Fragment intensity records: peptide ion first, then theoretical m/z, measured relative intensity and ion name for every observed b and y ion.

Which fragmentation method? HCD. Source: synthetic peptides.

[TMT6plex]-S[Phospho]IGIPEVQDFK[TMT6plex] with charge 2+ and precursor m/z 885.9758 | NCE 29
```text
x: 376.276; intensity: 38; label: y1
x: 397.169; intensity: 17; label: b1
x: 523.344; intensity: 50; label: y2
x: 546.300; intensity: 6; label: y7++
x: 567.274; intensity: 10; label: b3
x: 638.371; intensity: 9; label: y3
x: 680.358; intensity: 72; label: b4
x: 766.430; intensity: 9; label: y4
x: 865.498; intensity: 8; label: y5
x: 906.453; intensity: 4; label: b6
x: 1005.522; intensity: 4; label: b7
x: 1091.593; intensity: 100; label: y7
x: 1204.677; intensity: 4; label: y8
x: 1248.607; intensity: 7; label: b9
x: 1261.699; intensity: 12; label: y9
x: 1374.783; intensity: 7; label: y10
```

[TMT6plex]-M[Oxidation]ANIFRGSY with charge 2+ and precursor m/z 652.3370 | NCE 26
```text
x: 182.081; intensity: 35; label: y1
x: 269.113; intensity: 30; label: y2
x: 326.135; intensity: 15; label: y3
x: 377.206; intensity: 38; label: b1
x: 448.243; intensity: 16; label: b2
x: 489.773; intensity: 93; label: b6++
x: 561.800; intensity: 38; label: b8++
x: 562.286; intensity: 49; label: b3
x: 629.304; intensity: 29; label: y5
x: 675.370; intensity: 66; label: b4
x: 742.388; intensity: 14; label: y6
x: 822.438; intensity: 38; label: b5
x: 856.431; intensity: 41; label: y7
x: 927.468; intensity: 100; label: y8
```

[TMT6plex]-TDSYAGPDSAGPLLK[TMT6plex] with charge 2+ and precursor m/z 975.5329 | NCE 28
```text
x: 331.218; intensity: 18; label: b1
x: 376.276; intensity: 100; label: y1
x: 446.245; intensity: 95; label: b2
x: 489.360; intensity: 34; label: y2
x: 533.277; intensity: 28; label: b3
x: 563.837; intensity: 1; label: y9++
x: 592.348; intensity: 1; label: y10++
x: 602.444; intensity: 2; label: y3
x: 696.340; intensity: 42; label: b4
x: 699.497; intensity: 27; label: y4
x: 756.518; intensity: 41; label: y5
x: 767.377; intensity: 47; label: b5
x: 824.399; intensity: 24; label: b6
x: 827.555; intensity: 10; label: y6
x: 914.587; intensity: 47; label: y7
x: 921.452; intensity: 2; label: b7
x: 1029.614; intensity: 2; label: y8
x: 1036.479; intensity: 35; label: b8
x: 1123.510; intensity: 5; label: b9
x: 1126.667; intensity: 9; label: y9
x: 1183.688; intensity: 16; label: y10
x: 1194.548; intensity: 7; label: b10
x: 1251.569; intensity: 6; label: b11
x: 1254.725; intensity: 8; label: y11
x: 1417.789; intensity: 1; label: y12
x: 1461.706; intensity: 1; label: b13
```

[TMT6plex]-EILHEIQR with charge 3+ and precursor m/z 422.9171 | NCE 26
```text
x: 175.119; intensity: 9; label: y1
x: 303.178; intensity: 9; label: y2
x: 341.685; intensity: 52; label: y5++
x: 359.213; intensity: 13; label: b1
x: 361.724; intensity: 48; label: b4++
x: 416.262; intensity: 48; label: y3
x: 426.245; intensity: 43; label: b5++
x: 472.297; intensity: 48; label: b2
x: 482.787; intensity: 4; label: b6++
x: 545.304; intensity: 96; label: y4
x: 585.381; intensity: 100; label: b3
x: 682.363; intensity: 22; label: y5
```